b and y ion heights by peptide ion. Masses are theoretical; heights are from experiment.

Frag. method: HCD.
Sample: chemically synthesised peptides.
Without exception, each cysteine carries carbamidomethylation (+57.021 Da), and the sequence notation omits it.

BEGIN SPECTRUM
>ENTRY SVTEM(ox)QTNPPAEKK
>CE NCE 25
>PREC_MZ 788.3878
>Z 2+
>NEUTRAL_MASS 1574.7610
mz	I(rel)	Annotation
147.113	4	y(1)
187.108	4	b(2)
275.208	18	y(2)
288.155	4	b(3)
404.250	8	y(3)
417.198	7	b(4)
475.287	3	y(4)
564.233	3	b(5)
572.340	12	y(5)
580.292	16	y(10)^2+
644.814	11	y(11)^2+
669.393	100	y(6)
692.292	3	b(6)
695.338	77	y(12)^2+
783.436	17	y(7)
793.340	8	b(7)
884.484	15	y(8)
907.383	29	b(8)
1004.435	3	b(9)
1012.542	11	y(9)
1159.578	14	y(10)
1172.525	3	b(11)
1301.568	10	b(12)
1389.668	6	y(12)
END SPECTRUM

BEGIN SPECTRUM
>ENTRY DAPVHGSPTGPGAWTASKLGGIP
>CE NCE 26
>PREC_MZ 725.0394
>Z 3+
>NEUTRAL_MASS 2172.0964
mz	I(rel)	Annotation
116.071	100	y(1)
229.155	3	y(2)
284.124	2	b(3)
460.217	2	b(10)^2+
515.290	3	y(10)^2+
520.251	4	b(5)
537.254	13	b(12)^2+
572.773	28	b(13)^2+
584.377	3	y(6)
664.305	12	b(7)
665.812	14	b(14)^2+
671.409	7	y(7)
716.336	15	b(15)^2+
742.446	13	y(8)
843.493	17	y(9)
859.418	4	b(18)^2+
862.405	8	b(9)
915.960	6	b(19)^2+
919.427	13	b(10)
944.471	4	b(20)^2+
972.982	50	b(21)^2+
1029.524	43	b(22)^2+
1029.542	43	y(22)^2+
1073.501	4	b(12)
1144.538	24	b(13)
1330.617	4	b(14)
END SPECTRUM

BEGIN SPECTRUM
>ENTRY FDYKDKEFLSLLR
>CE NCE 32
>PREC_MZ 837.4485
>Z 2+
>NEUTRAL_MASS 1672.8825
mz	I(rel)	Annotation
175.119	23	y(1)
263.103	29	b(2)
288.203	7	y(2)
401.287	6	y(3)
426.166	8	b(3)
488.319	19	y(4)
503.308	4	y(8)^2+
554.261	3	b(4)
560.822	4	y(9)^2+
601.403	16	y(5)
624.869	37	y(10)^2+
669.288	21	b(5)
706.401	90	y(11)^2+
748.472	46	y(6)
763.914	17	y(12)^2+
797.383	4	b(6)
877.514	56	y(7)
926.425	5	b(7)
1005.609	59	y(8)
1073.494	2	b(8)
1120.636	100	y(9)
1186.578	4	b(9)
1248.731	20	y(10)
1273.610	2	b(10)
1386.694	2	b(11)
1411.794	5	y(11)
1499.778	3	b(12)
1526.821	1	y(12)
END SPECTRUM

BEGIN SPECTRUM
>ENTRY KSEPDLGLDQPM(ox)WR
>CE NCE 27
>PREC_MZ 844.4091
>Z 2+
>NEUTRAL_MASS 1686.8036
mz	I(rel)	Annotation
175.119	22	y(1)
216.134	13	b(2)
345.177	76	b(3)
361.198	11	y(2)
442.230	13	b(4)
557.257	63	b(5)
605.286	42	y(4)
670.341	35	b(6)
672.324	63	y(11)^2+
727.362	7	b(7)
733.345	100	y(5)
736.846	14	y(12)^2+
780.362	7	y(13)^2+
840.446	11	b(8)
848.372	41	y(6)
955.473	90	b(9)
961.456	14	y(7)
1018.477	72	y(8)
1083.532	24	b(10)
1131.562	45	y(9)
1246.589	12	y(10)
1343.641	90	y(11)
1472.684	9	y(12)
1559.716	17	y(13)
END SPECTRUM

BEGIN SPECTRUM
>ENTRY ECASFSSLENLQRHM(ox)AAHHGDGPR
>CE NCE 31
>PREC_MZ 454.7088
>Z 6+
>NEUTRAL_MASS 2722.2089
mz	I(rel)	Annotation
175.119	16	y(1)
272.172	3	y(2)
290.081	17	b(2)
319.654	77	y(6)^2+
329.193	100	y(3)
361.118	14	b(3)
388.183	18	y(7)^2+
423.702	8	y(8)^2+
444.220	12	y(4)
448.150	26	b(4)
453.215	15	y(12)^3+
459.220	8	y(9)^2+
495.901	24	y(13)^3+
501.242	83	y(5)
532.738	4	y(10)^2+
533.595	17	y(14)^3+
571.610	43	y(15)^3+
614.624	72	y(16)^3+
638.300	43	y(6)
652.319	16	y(17)^3+
681.329	8	y(18)^3+
775.359	8	y(7)
917.434	5	y(9)
END SPECTRUM

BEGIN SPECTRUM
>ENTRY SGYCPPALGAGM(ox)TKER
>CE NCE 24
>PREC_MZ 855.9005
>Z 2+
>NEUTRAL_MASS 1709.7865
mz	I(rel)	Annotation
175.119	2	y(1)
308.124	8	b(3)
468.155	12	b(4)
565.208	3	b(5)
573.800	3	y(11)^2+
622.327	100	y(12)^2+
702.342	26	y(13)^2+
733.297	5	b(7)
737.361	4	y(6)
783.874	6	y(14)^2+
808.398	2	y(7)
846.381	17	b(8)
865.420	16	y(8)
974.440	2	b(10)
978.504	6	y(9)
1049.541	3	y(10)
1146.594	12	y(11)
1243.646	47	y(12)
1536.682	2	b(15)
END SPECTRUM

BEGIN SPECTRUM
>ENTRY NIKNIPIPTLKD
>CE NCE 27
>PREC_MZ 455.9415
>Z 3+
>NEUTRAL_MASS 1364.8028
mz	I(rel)	Annotation
134.045	2	y(1)
228.134	6	b(2)
262.140	15	y(2)
287.166	45	y(5)^2+
292.182	2	b(5)^2+
340.708	31	b(6)^2+
356.229	6	b(3)
375.224	9	y(3)
392.234	1	y(7)^2+
397.250	1	b(7)^2+
470.272	7	b(4)
476.271	8	y(4)
569.845	1	y(10)^2+
573.324	100	y(5)
583.356	74	b(5)
680.409	6	b(6)
686.408	2	y(6)
783.461	3	y(7)
793.493	7	b(7)
END SPECTRUM

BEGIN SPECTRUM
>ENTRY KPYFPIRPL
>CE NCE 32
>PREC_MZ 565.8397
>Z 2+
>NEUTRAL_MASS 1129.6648
mz	I(rel)	Annotation
226.155	21	b(2)
229.155	8	y(2)
298.200	5	y(5)^2+
371.734	4	y(6)^2+
385.256	3	y(3)
389.218	9	b(3)
451.766	3	b(7)^2+
498.340	3	y(4)
500.292	3	b(8)^2+
501.792	26	y(8)^2+
536.287	15	b(4)
595.393	100	y(5)
633.340	1	b(5)
742.461	70	y(6)
746.424	2	b(6)
902.525	1	b(7)
905.524	67	y(7)
1002.577	96	y(8)
END SPECTRUM

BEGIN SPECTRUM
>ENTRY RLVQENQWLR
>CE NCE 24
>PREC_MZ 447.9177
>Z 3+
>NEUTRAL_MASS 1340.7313
mz	I(rel)	Annotation
175.119	33	y(1)
237.645	2	y(3)^2+
249.163	13	b(4)^2+
270.192	37	b(2)
288.203	66	y(2)
301.674	3	y(4)^2+
313.685	7	b(5)^2+
369.261	97	b(3)
370.706	14	b(6)^2+
434.735	22	b(7)^2+
474.282	100	y(3)
497.319	66	b(4)
527.775	2	b(8)^2+
602.341	45	y(4)
626.362	40	b(5)
716.384	28	y(5)
740.405	19	b(6)
845.426	14	y(6)
868.464	10	b(7)
END SPECTRUM

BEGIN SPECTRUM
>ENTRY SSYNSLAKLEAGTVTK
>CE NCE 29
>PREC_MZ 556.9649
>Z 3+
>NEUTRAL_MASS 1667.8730
mz	I(rel)	Annotation
147.113	11	y(1)
175.071	27	b(2)
248.160	15	y(2)
288.671	1	y(6)^2+
338.135	3	b(3)
347.229	3	y(3)
409.735	1	y(8)^2+
452.178	3	b(4)
473.782	11	y(9)^2+
505.298	13	y(5)
509.301	18	y(10)^2+
547.280	1	b(10)^2+
565.843	15	y(11)^2+
576.335	28	y(6)
609.359	53	y(12)^2+
652.294	1	b(6)
666.380	79	y(13)^2+
705.378	22	y(7)
711.367	5	b(14)^2+
723.331	2	b(7)
747.912	100	y(14)^2+
791.428	24	y(15)^2+
818.462	20	y(8)
851.426	1	b(8)
946.557	7	y(9)
964.510	2	b(9)
1017.594	9	y(10)
1130.678	1	y(11)
1217.710	1	y(12)
END SPECTRUM

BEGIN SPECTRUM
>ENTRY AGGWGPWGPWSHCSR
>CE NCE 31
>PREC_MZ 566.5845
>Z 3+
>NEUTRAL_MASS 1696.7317
mz	I(rel)	Annotation
129.066	11	b(2)
175.119	5	y(1)
186.087	7	b(3)
262.151	4	y(2)
280.124	1	y(4)^2+
323.640	2	y(5)^2+
372.167	7	b(4)
416.680	1	y(6)^2+
422.182	10	y(3)
429.188	11	b(5)
465.206	18	y(7)^2+
493.717	46	y(8)^2+
559.241	14	y(4)
586.756	28	y(9)^2+
635.283	57	y(10)^2+
646.273	20	y(5)
663.793	100	y(11)^2+
756.833	5	y(12)^2+
785.344	4	y(13)^2+
813.855	6	y(14)^2+
832.352	8	y(6)
929.405	34	y(7)
986.426	53	y(8)
1172.505	10	y(9)
END SPECTRUM

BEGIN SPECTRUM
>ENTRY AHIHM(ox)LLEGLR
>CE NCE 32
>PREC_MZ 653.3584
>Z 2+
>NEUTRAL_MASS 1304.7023
mz	I(rel)	Annotation
175.119	14	y(1)
209.103	100	b(2)
288.203	1	y(2)
322.187	49	b(3)
345.224	14	y(3)
459.246	9	b(4)
474.267	8	y(4)
492.768	15	y(8)^2+
549.310	13	y(9)^2+
587.351	8	y(5)
606.282	4	b(5)
617.840	9	y(10)^2+
700.435	16	y(6)
719.366	3	b(6)
832.450	1	b(7)
847.471	15	y(7)
961.492	3	b(8)
984.530	33	y(8)
1097.614	15	y(9)
END SPECTRUM